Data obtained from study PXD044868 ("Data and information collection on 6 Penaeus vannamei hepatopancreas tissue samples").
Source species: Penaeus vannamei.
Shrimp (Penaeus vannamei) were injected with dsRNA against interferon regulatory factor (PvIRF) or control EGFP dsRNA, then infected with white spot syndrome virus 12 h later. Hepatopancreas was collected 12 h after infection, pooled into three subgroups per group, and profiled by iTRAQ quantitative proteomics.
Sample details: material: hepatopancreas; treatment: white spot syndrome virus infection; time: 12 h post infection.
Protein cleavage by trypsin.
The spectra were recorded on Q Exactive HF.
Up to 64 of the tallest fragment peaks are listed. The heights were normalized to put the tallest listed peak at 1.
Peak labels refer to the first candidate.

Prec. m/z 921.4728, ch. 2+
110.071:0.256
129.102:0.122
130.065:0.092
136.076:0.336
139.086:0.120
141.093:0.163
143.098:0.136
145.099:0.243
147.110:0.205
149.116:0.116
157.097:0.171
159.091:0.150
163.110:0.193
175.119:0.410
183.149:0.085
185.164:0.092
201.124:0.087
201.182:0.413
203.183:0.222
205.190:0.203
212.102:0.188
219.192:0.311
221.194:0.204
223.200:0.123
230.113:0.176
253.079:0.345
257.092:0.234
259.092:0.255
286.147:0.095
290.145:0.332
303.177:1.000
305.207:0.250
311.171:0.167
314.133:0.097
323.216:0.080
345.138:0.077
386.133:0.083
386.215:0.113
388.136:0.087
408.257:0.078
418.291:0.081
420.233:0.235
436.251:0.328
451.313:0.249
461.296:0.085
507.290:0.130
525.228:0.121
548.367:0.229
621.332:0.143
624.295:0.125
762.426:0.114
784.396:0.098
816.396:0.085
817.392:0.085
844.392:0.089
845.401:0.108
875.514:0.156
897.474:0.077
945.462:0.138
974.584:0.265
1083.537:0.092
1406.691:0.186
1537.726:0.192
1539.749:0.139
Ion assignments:
136.08,imm Y
175.12,y1
286.15,y2-NH3
303.18,y2
408.26,a1
436.25,b1
507.29,b2
621.33,b3
784.40,b4
897.47,b5
945.46,y8
1083.54,b7
1406.69,y12
1539.75,b11
Proposed peptide: [iTRAQ8plex]-MANYLGEVLEDQR
Match probability: 99%
Could also be: none
PTMs: an iTRAQ 8-plex tag on the N-terminus; Chemical formula: C72[13C]7H128N21[15N]O26S; Precursor error: +0.8 ppm; Intensity explained: 28%; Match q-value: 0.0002; Protein's organism: Penaeus vannamei; Precursor neutral mass: 1840.931 Da